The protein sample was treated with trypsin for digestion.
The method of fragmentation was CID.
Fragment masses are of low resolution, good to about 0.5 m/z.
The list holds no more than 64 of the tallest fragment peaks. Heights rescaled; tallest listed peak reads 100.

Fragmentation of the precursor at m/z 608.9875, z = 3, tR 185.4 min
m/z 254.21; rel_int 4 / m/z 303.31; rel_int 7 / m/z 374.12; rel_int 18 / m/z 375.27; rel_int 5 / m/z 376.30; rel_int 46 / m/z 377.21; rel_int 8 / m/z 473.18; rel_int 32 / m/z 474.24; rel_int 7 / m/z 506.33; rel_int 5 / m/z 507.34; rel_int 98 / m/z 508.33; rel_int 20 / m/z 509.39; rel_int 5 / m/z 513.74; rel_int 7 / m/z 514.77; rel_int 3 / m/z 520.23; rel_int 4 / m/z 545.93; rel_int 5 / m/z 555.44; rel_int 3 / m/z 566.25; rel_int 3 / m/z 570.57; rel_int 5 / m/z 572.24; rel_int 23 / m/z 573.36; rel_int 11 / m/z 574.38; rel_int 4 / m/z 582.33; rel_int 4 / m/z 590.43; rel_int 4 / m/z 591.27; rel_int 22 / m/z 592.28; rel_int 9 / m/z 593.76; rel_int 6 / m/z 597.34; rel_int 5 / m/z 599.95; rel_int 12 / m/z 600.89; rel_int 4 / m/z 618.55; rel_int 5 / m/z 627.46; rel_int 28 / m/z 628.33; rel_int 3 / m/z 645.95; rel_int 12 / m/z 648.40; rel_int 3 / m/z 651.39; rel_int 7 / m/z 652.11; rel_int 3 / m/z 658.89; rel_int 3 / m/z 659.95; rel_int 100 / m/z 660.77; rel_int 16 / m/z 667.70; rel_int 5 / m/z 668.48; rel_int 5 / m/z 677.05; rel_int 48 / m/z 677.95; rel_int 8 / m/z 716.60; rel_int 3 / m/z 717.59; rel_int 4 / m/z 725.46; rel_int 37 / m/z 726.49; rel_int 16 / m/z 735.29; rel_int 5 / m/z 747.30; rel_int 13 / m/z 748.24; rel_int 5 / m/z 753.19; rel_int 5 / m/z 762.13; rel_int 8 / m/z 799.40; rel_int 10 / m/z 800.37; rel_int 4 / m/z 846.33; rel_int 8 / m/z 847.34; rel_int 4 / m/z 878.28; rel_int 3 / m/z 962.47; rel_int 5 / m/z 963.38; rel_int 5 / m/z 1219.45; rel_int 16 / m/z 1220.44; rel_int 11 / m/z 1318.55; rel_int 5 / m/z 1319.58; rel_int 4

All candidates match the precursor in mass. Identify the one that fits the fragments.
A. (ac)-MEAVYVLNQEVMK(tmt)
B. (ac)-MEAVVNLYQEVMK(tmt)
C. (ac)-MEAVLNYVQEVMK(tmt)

It's B: (ac)-MEAVVNLYQEVMK(tmt). b and y ions matched to peaks: 14 for A, 18 for B and 13 for C.

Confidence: very strong, 99%
Interpreted peaks: 659.95 is b11++, 507.34 is y2, 677.05 is y9++, 376.30 is y1, 725.46 is b12++, 473.18 is b4, 627.46 is y8++, 572.24 is b5, 508.33 is y2 iso1, 374.12 is b3, 1219.45 is b10, 1220.44 is b10 iso1, 573.36 is b5 iso1, 799.40 is b7, 762.13 is y11++, 377.21 is y1 iso1, 513.74 is y6++, 474.24 is b4 iso1, 545.93 is b9++, 962.47 is b8, 1318.55 is b11, 735.29 is y4, 375.27 is b3 iso1, 1319.58 is b11 iso1, 254.21 is y2++, 800.37 is b7 iso1